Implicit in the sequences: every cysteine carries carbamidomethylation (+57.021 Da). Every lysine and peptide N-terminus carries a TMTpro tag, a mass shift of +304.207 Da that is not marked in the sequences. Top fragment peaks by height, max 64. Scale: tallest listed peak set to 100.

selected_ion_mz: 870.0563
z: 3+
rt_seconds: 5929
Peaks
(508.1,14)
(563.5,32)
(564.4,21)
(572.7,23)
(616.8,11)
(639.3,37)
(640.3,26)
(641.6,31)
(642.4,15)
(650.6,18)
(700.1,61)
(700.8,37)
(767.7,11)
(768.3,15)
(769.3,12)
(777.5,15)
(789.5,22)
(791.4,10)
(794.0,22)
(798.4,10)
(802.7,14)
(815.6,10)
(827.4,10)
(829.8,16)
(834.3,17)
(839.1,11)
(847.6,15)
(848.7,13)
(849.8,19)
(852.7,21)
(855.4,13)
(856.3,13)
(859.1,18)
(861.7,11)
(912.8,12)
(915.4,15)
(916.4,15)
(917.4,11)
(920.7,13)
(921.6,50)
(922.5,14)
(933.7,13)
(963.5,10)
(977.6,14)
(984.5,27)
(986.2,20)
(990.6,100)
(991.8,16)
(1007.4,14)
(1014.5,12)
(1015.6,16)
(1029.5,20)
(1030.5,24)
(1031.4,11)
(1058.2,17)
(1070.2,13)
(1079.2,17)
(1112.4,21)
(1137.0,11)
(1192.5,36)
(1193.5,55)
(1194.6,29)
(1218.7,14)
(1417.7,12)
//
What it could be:
  NFTMDTESSVYNFEGEDYR | probable
Chemical formula: C107[13C]7H163N25[15N]2O41S
Calculated mass: 2607.1396 Da
Protein: SWI/SNF related, matrix associated, actin dependent regulator of chromatin, subfamily a, member 5 (Smarca5, A0A8I5ZQQ5)
Neutral mass: 2607.147 Da
Stretches of unproven order: N1-M4, D5-T6, E7-V10, G15-R19
Interpreted peaks: {"y5": 639.3, "b10-H2O^2": 700.1, "y6": 768.3, "b4": 798.4, "b12^2": 847.6, "y7": 915.4, "b6": 1014.5, "y8": 1029.5, "y9": 1192.5}

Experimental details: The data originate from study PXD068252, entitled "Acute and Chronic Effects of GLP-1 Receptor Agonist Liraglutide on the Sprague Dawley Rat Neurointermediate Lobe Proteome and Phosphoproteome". The biological source of the sample is Rattus norvegicus. The sample: material: neurointermediate lobe of pituitary; strain: Sprague Dawley; fraction: 12. The protein sample was treated with trypsin for digestion. Instrument: Orbitrap Fusion Lumos (fragmentation by CID). Low-resolution MS/MS; allow 0.5 m/z on fragment masses.